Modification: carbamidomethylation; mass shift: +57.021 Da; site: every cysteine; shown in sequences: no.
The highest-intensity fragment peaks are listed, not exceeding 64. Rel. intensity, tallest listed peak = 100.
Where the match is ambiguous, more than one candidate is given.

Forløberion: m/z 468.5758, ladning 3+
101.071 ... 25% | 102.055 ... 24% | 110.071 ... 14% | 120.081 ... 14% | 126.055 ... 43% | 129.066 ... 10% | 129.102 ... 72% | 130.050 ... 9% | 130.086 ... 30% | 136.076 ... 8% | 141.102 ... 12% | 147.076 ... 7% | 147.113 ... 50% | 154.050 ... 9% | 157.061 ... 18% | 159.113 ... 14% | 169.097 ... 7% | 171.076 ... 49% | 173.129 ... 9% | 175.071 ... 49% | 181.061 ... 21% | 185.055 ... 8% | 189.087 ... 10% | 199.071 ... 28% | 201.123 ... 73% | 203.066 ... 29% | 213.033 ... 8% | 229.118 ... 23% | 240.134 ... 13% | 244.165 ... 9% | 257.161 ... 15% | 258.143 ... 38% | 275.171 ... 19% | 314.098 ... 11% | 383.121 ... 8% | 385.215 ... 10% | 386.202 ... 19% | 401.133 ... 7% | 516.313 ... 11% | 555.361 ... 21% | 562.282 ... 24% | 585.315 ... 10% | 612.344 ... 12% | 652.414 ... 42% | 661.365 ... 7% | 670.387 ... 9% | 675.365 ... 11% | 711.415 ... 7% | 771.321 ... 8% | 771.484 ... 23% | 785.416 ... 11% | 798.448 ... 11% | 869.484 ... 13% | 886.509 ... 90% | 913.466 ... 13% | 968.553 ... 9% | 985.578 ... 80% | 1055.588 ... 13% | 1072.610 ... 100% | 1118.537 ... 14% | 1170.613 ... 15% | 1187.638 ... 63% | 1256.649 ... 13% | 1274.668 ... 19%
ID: ESDSVDRVLQQK (prob. 99%)
Mods: none
Molecular formula: C57H98N18O23
Theoretical neutral mass: 1402.7052 Da
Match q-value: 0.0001
Organism: Danio rerio
Order not fixed by the main ion series: R7-V8, L9-Q10
Assigned peaks:
y1: 147.11
y2: 275.17
y4: 516.31
y6: 771.48
y7: 886.51
y8: 985.58
y9: 1072.61
y10: 1187.64
y11: 1274.67
y1-H2O: 129.10
y1-NH3: 130.09
y2-H2O: 257.16
y2-NH3: 258.14
y3-NH3: 386.20
y7-NH3: 869.48
y8-NH3: 968.55
y9-NH3: 1055.59
y10-NH3: 1170.61
y10-H2O^2: 585.32
y11-H2O: 1256.65
b2-H2O: 199.07
b3-H2O: 314.10
b4-H2O: 401.13
b7-H2O: 771.32
a1: 102.06
a2: 189.09
internal-SD-CO: 175.07
internal-SD-H2O: 185.06
internal-SD: 203.07
imm. Q: 101.07

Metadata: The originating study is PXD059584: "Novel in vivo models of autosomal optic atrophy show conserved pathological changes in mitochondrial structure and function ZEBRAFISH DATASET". Sample source (organism): Danio rerio. Conditions of this sample: material: larval heads. Protein cleavage by trypsin. Mass spectrometer used: Q Exactive. Where isotope peaks gave a fragment's charge, it was converted to its singly charged m/z.